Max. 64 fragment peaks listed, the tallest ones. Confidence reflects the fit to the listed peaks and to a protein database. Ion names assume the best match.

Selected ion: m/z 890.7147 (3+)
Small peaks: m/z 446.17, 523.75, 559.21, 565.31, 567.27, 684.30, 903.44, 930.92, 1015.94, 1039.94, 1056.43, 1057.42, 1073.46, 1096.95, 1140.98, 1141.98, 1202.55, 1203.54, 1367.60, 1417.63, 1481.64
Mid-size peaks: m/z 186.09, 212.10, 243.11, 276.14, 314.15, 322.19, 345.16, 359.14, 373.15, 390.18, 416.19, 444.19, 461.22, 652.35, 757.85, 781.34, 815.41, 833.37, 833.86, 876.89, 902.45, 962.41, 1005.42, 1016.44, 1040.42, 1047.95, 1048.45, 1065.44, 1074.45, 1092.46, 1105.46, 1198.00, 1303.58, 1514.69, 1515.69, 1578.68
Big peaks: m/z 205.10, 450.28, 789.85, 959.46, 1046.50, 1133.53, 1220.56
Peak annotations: 450.28 y3 +FRK | 565.31 y4 +D | 652.35 y5 +S | 815.41 y6 +Y | 902.45 y7 +S | 959.46 y8 +G | 1046.50 y9 +S | 523.75 y9^2 | 1133.53 y10 +S | 567.27 y10^2 | 1220.56 y11 +S | 1367.60 y12 +M(ox) | 684.30 y12^2 | 1481.64 y13 +N | 1578.68 y14 +P | 789.85 y14^2 | 833.37 y15^2 +S | 876.89 y16^2 +S | 962.41 y18^2 +GN | 1047.95 y20^2 +GN | 1105.46 y21^2 +N(deam) | 1140.98 y22^2 +A | 1198.00 y23^2 +N | 205.10 b2 +FG | 276.14 b3 +A | 390.18 b4 +N | 461.22 b5 +A | 1202.55 y11-H2O | 1203.54 y11-NH3 | 1514.69 y14-CH4SO | 757.85 y14-CH4SO^2 | 781.34 y14-NH3^2 | 1015.94 y20-CH4SO^2 | 1073.46 y21-CH4SO^2 | 1096.95 y21-NH3^2 | 373.15 b4-NH3 | 444.19 b5-NH3 | 559.21 b6-NH3 | 186.09 AN internal | 212.10 PN internal | 243.11 GAN internal | 314.15 GANA internal | 359.14 PNM(ox) internal | 446.17 SPNM(ox) internal | 1048.45 y20^2 M+1 | 1515.69 y14-CH4SO M+1
First choice: FGANAN(deam)GNGNSSPNM(ox)SSSGSYSDFRK (prob. 50%) or FGANANGN(deam)GNSSPNM(ox)SSSGSYSDFRK (prob. 45%)
Too few site-determining ions to place the modification firmly.
From protein: PH domain-containing protein DDB_G0275795 (DDB_G0275795, Q1ZXL0) | Protein positions: 227-252

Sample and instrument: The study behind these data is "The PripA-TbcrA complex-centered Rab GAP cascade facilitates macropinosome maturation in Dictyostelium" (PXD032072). The sample derives from Dictyostelium discoideum. Proteolysis was carried out with trypsin. Fragmentation was carried out by HCD, with Q Exactive as the instrument.